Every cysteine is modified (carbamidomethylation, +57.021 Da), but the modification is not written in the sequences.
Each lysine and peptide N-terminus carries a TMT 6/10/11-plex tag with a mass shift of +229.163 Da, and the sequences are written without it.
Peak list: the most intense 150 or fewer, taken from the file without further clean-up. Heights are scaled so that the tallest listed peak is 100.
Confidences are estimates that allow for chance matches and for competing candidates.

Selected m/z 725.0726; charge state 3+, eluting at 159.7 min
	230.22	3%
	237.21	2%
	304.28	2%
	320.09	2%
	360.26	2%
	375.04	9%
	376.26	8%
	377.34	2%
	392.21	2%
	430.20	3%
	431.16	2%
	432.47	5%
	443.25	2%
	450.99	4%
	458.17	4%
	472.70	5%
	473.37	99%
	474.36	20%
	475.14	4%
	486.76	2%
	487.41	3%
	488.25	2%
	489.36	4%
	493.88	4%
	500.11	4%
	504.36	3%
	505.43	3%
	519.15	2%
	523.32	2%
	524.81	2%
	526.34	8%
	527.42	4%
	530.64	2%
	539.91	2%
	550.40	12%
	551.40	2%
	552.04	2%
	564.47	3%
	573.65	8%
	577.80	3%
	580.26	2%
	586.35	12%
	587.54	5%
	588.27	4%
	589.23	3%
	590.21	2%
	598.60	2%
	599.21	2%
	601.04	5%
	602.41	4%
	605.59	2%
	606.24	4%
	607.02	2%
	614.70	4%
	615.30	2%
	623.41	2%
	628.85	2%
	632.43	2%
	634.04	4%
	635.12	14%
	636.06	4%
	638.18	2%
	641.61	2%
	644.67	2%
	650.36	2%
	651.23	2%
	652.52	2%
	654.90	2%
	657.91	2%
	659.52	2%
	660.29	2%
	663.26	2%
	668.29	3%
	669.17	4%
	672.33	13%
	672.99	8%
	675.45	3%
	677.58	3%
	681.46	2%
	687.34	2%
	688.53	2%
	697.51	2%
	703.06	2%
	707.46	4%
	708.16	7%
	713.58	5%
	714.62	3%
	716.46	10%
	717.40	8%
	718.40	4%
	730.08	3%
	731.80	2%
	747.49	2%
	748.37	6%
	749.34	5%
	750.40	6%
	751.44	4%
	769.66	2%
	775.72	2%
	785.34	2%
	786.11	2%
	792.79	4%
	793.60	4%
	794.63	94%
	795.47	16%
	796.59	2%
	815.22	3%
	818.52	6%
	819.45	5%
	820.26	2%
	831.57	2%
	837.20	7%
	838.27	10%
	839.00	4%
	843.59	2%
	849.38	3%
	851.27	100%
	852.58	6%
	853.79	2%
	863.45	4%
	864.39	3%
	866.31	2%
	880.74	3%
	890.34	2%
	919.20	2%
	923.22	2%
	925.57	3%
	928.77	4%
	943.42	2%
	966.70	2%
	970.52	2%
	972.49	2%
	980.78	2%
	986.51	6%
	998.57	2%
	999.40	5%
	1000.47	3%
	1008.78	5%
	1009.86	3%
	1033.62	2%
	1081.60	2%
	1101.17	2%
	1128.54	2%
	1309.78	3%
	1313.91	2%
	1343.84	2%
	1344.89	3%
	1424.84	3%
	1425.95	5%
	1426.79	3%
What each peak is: y1 (376.26) | y2 (473.37) | y3 (586.35) | b2 (430.20) | b5 (818.52) | b7 (986.51) | b8(2+) (550.40) | b10(2+) (672.33) | b12(2+) (794.63) | b13(2+) (851.27) | b3-17 (526.34) | y1+i (377.34) | y2+i (474.36) | b3-17+i (527.42) | y3+i (587.54)
Sequence: LSLDCPALEDLMLPK (very high)
Calculated mass: 2172.1940 Da
Precursor error: +0.9 ppm
Backbone bonds with an ion: 8 of 14
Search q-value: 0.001
Protein match: F-box domain-containing protein (PAPYR_9038, A0ABQ8U9B8)
Species: Paratrimastix pyriformis
Order not shown by the fragments: L1-S2, L3-C5, P6-A7, E9-D10, L11-M12

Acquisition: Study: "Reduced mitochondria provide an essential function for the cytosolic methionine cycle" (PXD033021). Origin (species): Paratrimastix pyriformis. The sample: material: cells; tmt channels: differential centrifugation subcellular fractions (LOPIT). Digestion of the proteins employed trypsin. Tandem mass spectra were obtained on Orbitrap Fusion by means of CID fragmentation. Fragment tolerance: 0.5 m/z.